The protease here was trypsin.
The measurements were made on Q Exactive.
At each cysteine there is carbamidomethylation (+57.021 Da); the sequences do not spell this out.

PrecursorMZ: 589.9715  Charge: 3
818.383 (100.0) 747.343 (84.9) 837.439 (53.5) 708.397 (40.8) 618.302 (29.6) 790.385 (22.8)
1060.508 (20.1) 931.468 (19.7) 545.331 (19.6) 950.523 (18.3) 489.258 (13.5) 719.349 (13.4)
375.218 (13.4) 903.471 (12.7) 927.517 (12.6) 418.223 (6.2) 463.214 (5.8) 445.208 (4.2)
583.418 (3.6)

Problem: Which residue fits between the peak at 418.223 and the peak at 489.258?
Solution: The spacing comes out at 71.035. That corresponds to alanine (A), residue mass 71.037.

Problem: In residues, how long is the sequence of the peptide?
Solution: Peptide length = 15 residues.

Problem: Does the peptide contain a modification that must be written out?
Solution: None to report.

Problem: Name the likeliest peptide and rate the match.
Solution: RFNAEEAIEYGLIDK
ID confidence: 0.99
Runners-up: none close

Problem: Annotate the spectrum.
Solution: 418.22 b3+; 489.26 b4+; 545.33 y5+; 618.30 b5+; 708.40 y6+; 719.35 a6+; 747.34 b6+; 790.39 a7+; 818.38 b7+; 837.44 y7+; 903.47 a8+; 931.47 b8+; 950.52 y8+; 1060.51 b9+

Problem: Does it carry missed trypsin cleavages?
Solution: 1 altogether: after R1.

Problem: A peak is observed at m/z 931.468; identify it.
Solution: At m/z 931.468 the ion is b8+, which denotes the first 8 residues (RFNAEEAI), charge 1+.

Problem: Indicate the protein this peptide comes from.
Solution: ATP-dependent Clp protease proteolytic subunit-related protein 2, chloroplastic (CLPR2, Q9XJ36), residues 244 to 258; number of other genes with the same peptide: 2.